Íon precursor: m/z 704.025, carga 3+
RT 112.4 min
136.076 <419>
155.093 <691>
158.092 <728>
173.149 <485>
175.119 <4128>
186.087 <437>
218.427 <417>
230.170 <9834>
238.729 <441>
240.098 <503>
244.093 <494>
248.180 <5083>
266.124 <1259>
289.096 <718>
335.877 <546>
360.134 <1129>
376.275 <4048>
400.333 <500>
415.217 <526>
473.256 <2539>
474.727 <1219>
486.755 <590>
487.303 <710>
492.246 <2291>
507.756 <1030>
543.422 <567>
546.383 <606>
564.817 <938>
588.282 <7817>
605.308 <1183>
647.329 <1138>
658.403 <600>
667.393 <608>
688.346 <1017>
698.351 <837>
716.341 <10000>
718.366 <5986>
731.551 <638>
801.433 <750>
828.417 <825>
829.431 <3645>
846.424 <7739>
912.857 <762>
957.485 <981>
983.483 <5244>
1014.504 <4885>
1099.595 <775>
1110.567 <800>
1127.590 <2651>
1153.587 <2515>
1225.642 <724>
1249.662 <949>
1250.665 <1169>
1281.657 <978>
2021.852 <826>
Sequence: [TMT6plex]-NEDQIQGLHQAC[Carbamidomethyl]QLAR
Confidence in the match: confident
Bonds covered: 12 of 15
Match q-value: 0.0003
Protein match: Methionine aminopeptidase 1D, mitochondrial (METAP1D, Q6UB28)
Position in protein: 90-105
Protein's organism: Homo sapiens
Identified fragments: 175.119 is y1 | 487.303 is y4 | 647.329 is y5 | 718.366 is y6 | 846.424 is y7 | 983.483 is y8 | 492.246 is y8^2 | 1153.587 is y10 | 1281.657 is y11 | 473.256 is b2 | 588.282 is b3 | 716.341 is b4 | 829.431 is b5 | 957.485 is b6 | 1014.504 is b7 | 1127.590 is b8 | 158.092 is y1-17 | 1110.567 is b8-17 | 688.346 is b10-17^2 | 801.433 is a5 | 1099.595 is a8 | 698.351 is precursor-17^3 | 186.087 is int. QG | 244.093 is int. DQ | 266.124 is int. HQ | 289.096 is int. C[Carbamidomethyl]Q | 360.134 is int. QAC[Carbamidomethyl] | 230.170 is intact tag

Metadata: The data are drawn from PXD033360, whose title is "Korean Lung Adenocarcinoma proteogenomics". Taxon: Homo sapiens. Sample conditions: material: lung tissue; clinical group: never-smoker lung adenocarcinoma without EGFR or ALK alteration; extract: tryptic peptides, high-pH reversed-phase fraction, global proteome; fraction: 21. Digestion was done with trypsin. Recorded with HCD fragmentation (instrument: Q Exactive).